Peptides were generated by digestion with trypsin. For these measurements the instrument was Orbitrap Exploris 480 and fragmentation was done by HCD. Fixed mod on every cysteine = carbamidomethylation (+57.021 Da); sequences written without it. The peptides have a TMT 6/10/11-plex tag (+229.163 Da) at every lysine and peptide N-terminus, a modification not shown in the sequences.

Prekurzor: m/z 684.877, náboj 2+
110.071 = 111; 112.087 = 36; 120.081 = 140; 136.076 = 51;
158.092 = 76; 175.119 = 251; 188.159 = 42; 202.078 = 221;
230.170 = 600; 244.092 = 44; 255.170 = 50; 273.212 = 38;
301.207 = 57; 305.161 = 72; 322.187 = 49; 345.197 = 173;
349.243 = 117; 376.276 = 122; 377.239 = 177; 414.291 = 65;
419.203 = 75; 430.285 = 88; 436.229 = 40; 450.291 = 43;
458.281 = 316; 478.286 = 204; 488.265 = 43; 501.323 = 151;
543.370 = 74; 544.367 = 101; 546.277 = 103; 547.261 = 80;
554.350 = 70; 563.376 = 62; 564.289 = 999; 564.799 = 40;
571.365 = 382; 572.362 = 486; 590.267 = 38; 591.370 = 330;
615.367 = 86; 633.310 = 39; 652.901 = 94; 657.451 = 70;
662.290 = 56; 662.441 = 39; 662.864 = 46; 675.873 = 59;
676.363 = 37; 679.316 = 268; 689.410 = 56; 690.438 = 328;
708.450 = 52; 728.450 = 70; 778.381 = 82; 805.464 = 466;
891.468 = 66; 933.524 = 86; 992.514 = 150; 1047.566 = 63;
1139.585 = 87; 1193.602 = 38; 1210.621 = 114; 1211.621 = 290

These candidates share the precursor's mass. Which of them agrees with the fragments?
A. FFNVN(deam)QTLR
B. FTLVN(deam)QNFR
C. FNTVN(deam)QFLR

B, i.e. FTLVN(deam)QNFR.

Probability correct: 0.99
Interpreted peaks: 175.12 [y1 +R], 322.19 [y2 +F], 436.23 [y3 +N], 564.29 [y4 +Q], 679.32 [y5 +N(deam)], 778.38 [y6 +V], 891.47 [y7 +L], 992.51 [y8 +T], 377.24 [b1 +F], 478.29 [b2 +T], 591.37 [b3 +L], 690.44 [b4 +V], 805.46 [b5 +N(deam)], 933.52 [b6 +Q], 1047.57 [b7 +N], 158.09 [y1-NH3], 305.16 [y2-NH3], 419.20 [y3-NH3], 546.28 [y4-H2O], 547.26 [y4-NH3], 662.29 [y5-NH3], 349.24 [a1], 450.29 [a2], 563.38 [a3], 662.44 [a4], 675.87 [p-H2O^2], 676.36 [p-NH3^2], 244.09 [int(N(deam)Q)], 112.09 [Imm-R-NH3], 120.08 [Imm-F], 230.17 [tag ion]